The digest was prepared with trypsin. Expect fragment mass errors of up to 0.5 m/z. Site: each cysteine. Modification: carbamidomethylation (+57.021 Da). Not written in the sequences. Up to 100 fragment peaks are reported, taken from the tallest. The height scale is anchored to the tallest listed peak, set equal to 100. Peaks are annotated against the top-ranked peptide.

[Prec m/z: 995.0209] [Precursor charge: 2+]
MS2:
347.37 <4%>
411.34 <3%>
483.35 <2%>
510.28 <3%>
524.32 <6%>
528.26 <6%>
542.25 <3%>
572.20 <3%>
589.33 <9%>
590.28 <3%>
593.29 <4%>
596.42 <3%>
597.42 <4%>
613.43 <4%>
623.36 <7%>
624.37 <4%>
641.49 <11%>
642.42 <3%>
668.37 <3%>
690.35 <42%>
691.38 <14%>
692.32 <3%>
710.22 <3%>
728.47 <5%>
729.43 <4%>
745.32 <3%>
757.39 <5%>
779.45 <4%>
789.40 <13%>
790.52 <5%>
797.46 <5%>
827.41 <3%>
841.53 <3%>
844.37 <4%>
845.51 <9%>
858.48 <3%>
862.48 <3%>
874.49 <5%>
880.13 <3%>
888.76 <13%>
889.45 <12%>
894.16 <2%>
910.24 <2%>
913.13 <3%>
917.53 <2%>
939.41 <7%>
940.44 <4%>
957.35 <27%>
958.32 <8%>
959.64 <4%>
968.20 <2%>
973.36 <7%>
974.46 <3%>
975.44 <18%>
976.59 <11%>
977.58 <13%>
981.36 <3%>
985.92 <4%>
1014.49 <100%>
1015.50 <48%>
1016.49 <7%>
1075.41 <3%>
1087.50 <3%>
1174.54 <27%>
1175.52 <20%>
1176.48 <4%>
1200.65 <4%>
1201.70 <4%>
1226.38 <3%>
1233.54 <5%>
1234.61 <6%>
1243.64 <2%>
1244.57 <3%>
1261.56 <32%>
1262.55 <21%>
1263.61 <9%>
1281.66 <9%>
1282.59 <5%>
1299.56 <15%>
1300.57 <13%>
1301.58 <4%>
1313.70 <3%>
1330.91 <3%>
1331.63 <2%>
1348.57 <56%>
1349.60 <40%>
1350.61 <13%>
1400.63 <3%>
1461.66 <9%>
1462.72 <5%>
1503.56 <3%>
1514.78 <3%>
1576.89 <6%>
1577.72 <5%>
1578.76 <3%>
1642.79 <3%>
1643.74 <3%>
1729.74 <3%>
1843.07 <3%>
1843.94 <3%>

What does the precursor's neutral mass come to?
M = (m/z − 1.00728) × 2 = 1988.027 Da.

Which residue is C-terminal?
The residue is lysine (K).

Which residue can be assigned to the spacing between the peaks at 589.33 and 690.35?
That is a gap of 101.02, so it matches threonine (T) (residue mass 101.05).

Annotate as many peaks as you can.
589.33: y(5), 690.35: y(6), 789.40: y(7), 917.53: y(8), 1014.49: y(9), 1174.54: y(10), 1261.56: y(11), 1348.57: y(12), 1461.66: y(13), 845.51: y(15)++, 888.76: y(16)++, 528.26: b(5), 641.49: b(6), 728.47: b(7), 975.44: b(9), 1200.65: b(11), 1299.56: b(12), 1400.63: b(13), 1514.78: b(14), 1642.79: b(15), 1729.74: b(16), 572.20: y(5)-NH3, 1243.64: y(11)-H2O, 1244.57: y(11)-NH3, 1331.63: y(12)-NH3, 510.28: b(5)-H2O, 623.36: b(6)-H2O, 797.46: b(8)-H2O, 957.35: b(9)-H2O, 1281.66: b(12)-H2O, 613.43: a(6), 985.92: precursor-H2O++, 590.28: y(5) iso1, 642.42: b(6) iso1, 691.38: y(6) iso1, 790.52: y(7) iso1, 958.32: b(9)-H2O iso1, 976.59: b(9) iso1, 1015.50: y(9) iso1, 1175.52: y(10) iso1, 1201.70: b(11) iso1, 1262.55: y(11) iso1, 1300.57: b(12) iso1, 1349.60: y(12) iso1, 1462.72: y(13) iso1, 1643.74: b(15) iso1

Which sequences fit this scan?
1. LVSLDISSCPQVTNQSLK (secure)